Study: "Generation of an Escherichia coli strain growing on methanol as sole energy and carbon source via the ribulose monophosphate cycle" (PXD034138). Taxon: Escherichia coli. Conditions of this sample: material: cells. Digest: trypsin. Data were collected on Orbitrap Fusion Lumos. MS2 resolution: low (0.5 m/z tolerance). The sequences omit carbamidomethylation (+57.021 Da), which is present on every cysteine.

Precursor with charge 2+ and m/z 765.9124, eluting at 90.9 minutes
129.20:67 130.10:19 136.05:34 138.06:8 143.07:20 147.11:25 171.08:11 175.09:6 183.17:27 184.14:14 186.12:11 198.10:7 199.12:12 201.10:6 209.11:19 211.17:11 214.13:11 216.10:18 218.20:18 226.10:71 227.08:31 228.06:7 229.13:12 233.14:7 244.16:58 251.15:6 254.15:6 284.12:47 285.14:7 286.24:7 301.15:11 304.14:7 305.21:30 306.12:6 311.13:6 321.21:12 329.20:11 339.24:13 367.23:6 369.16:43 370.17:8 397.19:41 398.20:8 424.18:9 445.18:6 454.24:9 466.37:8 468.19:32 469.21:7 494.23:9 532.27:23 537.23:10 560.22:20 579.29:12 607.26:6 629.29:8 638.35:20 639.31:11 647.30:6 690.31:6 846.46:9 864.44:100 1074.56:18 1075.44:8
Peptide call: [Carbamyl]-GIDKPIPEGLYSAK
How sure: 60%
Observed mass: 1529.810 Da
Annotated peaks: {"864.44": "y8", "129.20": "y1-H2O", "136.05": "imm Y", "468.19": "y4", "305.21": "y3", "147.11": "y1", "532.27": "b10²⁺", "638.35": "y6", "218.20": "y2", "1074.56": "y10", "301.15": "a3", "214.13": "b2", "186.12": "a2", "329.20": "b3", "537.23": "b5-NH3", "846.46": "y8-H2O", "1075.44": "y10+i", "469.21": "y4+i", "311.13": "b3-H2O", "201.10": "y2-NH3"}